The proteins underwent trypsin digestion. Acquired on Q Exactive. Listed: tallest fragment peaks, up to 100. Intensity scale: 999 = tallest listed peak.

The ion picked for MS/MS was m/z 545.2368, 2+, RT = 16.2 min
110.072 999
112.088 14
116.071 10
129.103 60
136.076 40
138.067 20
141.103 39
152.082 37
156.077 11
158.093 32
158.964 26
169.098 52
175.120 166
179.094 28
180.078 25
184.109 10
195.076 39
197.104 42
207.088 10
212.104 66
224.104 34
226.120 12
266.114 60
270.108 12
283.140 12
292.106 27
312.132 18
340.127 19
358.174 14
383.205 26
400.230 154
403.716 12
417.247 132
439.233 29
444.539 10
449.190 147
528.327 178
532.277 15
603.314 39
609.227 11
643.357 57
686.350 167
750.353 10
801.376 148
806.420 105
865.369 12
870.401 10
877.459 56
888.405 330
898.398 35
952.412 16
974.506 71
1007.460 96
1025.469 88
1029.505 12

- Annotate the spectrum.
  110.072 -> H immonium, 112.088 -> R-17 immonium, 158.093 -> y1-17, 175.120 -> y1, 197.104 -> a2, 207.088 -> b2-18, 312.132 -> a3, 340.127 -> b3, 417.247 -> y3, 532.277 -> y4, 603.314 -> y5, 609.227 -> b6-64, 686.350 -> y6-64, 750.353 -> y6, 801.376 -> y7-64, 865.369 -> y7, 952.412 -> y8

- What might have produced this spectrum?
  HSDM(ox)ADLER
Assignment confidence: very strong, 99%
Competing matches: none
Probably co-isolated: NPAYDKPAGR/2 at m/z 544.78, with 212.104 -> b2, 283.140 -> b3, 400.230 -> y4, 528.327 -> y5, 643.357 -> y6, 806.420 -> y7, 877.459 -> y8, 974.506 -> y9